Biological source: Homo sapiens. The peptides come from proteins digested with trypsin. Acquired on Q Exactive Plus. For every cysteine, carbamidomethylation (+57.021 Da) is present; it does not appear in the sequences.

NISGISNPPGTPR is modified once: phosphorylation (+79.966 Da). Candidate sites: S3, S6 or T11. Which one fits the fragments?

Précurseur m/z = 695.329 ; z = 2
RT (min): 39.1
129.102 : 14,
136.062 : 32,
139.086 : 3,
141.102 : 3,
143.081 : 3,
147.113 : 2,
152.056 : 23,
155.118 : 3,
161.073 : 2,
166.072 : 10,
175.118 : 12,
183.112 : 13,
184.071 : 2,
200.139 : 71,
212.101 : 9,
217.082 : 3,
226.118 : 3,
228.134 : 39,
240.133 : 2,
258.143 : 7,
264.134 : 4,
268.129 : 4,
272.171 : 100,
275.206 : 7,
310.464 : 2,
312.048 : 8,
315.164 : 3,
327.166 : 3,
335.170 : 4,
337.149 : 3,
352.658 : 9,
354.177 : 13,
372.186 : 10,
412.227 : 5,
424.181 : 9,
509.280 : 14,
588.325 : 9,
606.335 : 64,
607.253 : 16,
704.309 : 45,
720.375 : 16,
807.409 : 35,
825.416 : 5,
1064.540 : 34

Looking at y6²⁺ at 352.658, y5 at 607.253 and y6 at 704.309, the match is with T11, not with S6. Compatible with b4 at 372.186, y5 at 607.253 and y6 at 704.309: T11. Not compatible: S3. The modification is placed on T11, which gives NISGISNPPGT[Phospho]PR.

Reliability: 99%
Marked peaks: 272.171 is y2 | 200.139 is a2 | 606.335 is y6-H3PO4 | 704.309 is y6 | 228.134 is b2 | 807.409 is y8-H3PO4 | 1064.540 is y11-H3PO4 | 607.253 is y5 | 720.375 is y7-H3PO4 | 509.280 is y5-H3PO4 | 354.177 is b4-H2O | 175.118 is y1 | 372.186 is b4 | 212.101 is int. NP | 352.658 is y6²⁺ | 258.143 is int. ISG | 412.227 is y4-H3PO4 | 315.164 is b3 | 240.133 is int. ISG-H2O